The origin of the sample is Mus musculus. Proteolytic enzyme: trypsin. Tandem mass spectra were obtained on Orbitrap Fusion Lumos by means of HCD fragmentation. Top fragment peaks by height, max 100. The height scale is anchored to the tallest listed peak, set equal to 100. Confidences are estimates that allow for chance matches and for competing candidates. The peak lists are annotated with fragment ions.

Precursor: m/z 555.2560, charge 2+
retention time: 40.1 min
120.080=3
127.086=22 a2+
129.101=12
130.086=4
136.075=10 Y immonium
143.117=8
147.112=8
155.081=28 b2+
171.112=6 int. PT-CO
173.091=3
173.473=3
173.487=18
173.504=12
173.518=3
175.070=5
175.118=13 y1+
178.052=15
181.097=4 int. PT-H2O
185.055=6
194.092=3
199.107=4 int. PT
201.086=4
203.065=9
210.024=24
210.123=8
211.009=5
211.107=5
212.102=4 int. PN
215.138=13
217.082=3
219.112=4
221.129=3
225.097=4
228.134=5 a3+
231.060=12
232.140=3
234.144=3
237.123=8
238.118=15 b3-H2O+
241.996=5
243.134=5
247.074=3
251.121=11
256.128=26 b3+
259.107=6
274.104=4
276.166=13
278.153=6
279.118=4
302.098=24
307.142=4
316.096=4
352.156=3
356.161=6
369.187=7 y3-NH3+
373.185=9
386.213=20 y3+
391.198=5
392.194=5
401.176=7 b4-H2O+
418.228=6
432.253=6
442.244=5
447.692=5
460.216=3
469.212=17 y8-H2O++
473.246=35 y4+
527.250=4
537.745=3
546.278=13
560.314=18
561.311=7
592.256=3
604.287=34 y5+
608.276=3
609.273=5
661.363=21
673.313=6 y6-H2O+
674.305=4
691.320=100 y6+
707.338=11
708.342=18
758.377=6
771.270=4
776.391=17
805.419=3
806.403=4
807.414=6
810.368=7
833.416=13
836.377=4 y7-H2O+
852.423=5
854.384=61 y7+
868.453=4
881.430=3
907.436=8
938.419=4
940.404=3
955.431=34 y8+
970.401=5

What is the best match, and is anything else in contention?
GPTYSMSPNR (prob. 0.99)

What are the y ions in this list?
y1, y3, y4, y5, y6, y7 and y8.

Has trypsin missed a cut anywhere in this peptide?
No missed cleavages.